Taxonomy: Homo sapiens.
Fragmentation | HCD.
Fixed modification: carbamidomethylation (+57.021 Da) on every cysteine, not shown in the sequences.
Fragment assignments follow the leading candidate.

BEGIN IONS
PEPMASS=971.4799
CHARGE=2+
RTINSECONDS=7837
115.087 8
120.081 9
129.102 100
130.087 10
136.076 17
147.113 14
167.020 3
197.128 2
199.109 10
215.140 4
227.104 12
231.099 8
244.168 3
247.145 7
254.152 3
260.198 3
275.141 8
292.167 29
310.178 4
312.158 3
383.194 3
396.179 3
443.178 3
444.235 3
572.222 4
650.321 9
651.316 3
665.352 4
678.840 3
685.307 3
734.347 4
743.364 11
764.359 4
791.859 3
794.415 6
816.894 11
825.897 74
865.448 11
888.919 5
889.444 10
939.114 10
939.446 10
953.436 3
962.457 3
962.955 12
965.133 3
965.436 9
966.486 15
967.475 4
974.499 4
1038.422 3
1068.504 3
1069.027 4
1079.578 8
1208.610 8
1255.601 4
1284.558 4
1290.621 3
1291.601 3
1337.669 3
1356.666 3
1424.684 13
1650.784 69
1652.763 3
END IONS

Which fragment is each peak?
120.081 F immonium, 136.076 Y immonium, 197.128 internal LT-18, 199.109 internal PE-28, 215.140 internal LT, 227.104 internal PE, 231.099 internal TE, 275.141 b2-17, 292.167 b2, 396.179 y3, 443.178 internal PESE, 572.222 internal PESEE, 665.352 y5, 685.307 internal PESEEL, 734.347 b6, 794.415 y6, 816.894 y14-18^2, 825.897 y14^2, 865.448 y7, 888.919 b15^2, 962.457 precursor-18^2, 962.955 precursor-17^2, 966.486 y8, 1079.578 y9, 1208.610 y10, 1337.669 y11, 1424.684 y12, 1650.784 y14

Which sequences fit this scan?
YKPESEELTAERITEF
Match confidence: secure

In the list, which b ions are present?
b2, b6 and b15.